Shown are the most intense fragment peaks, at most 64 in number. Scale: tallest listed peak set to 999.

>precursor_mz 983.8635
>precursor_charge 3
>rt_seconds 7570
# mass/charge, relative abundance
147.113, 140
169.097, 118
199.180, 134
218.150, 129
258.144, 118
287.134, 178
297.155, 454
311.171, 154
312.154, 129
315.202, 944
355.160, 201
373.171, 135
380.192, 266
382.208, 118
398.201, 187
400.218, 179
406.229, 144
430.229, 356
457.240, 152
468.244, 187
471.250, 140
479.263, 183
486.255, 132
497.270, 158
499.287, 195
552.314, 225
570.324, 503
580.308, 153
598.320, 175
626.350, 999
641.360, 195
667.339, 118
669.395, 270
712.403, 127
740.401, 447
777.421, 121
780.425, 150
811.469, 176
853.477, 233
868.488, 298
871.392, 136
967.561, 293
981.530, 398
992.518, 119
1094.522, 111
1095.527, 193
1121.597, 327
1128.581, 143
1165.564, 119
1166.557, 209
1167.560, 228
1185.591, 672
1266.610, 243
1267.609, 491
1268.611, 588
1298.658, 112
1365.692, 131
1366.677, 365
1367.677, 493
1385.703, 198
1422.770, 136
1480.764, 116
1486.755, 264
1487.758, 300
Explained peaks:
* 147.113 = y1 +K
* 218.150 = y2 +A
* 315.202 = y3 +P
* 430.229 = y4 +D
* 626.350 = y6 +PV
* 853.477 = y8 +LN
* 981.530 = y10 +GA
* 1128.581 = y11 +M[Oxidation]
* 1185.591 = y12 +G
* 1385.703 = y14 +SI
* 1486.755 = y15 +T
* 258.144 = b3 +AVS
* 457.240 = b5 +AQ
* 570.324 = b6 +L
* 669.395 = b7 +V
* 811.469 = b9 +AA
* 868.488 = b10 +G
* 967.561 = b11 +V
* 1121.597 = y12-CH4SO
* 311.171 = b4-H2O
* 552.314 = b6-H2O
* 169.097 = int. PA
* 287.134 = int. SAQ
* 297.155 = int. PAQ
* 312.154 = int. PVD
* 398.201 = int. PAQT
* 400.218 = int. SAQL
* 497.270 = int. PAQTV
* 598.320 = int. PAQTVT
* 1487.758 = y15 isotope
Peptide: AVSAQLVAAGVPAQTVTSIGM[Oxidation]GALNPVDPAK (confidence 99%)
PTMs: oxidation on M21; Calculated mass: 2948.5641 Da; Matched intensity: 56%; Bonds covered: 18 of 30; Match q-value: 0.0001; Protein match: Putative outer membrane protein (yiaD, Q6MJK7); Protein positions: 159-189; Taxon: Bdellovibrio bacteriovorus; Precursor neutral mass: 2948.569 Da

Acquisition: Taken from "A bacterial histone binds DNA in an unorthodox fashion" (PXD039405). Recorded for this sample: organism: Bdellovibrio bacteriovorus; material: cells; extract: whole cell extract; method: Q Exactive, HCD, 120 min gradient. Digestion enzyme: trypsin. The technique used to fragment the peptides was HCD.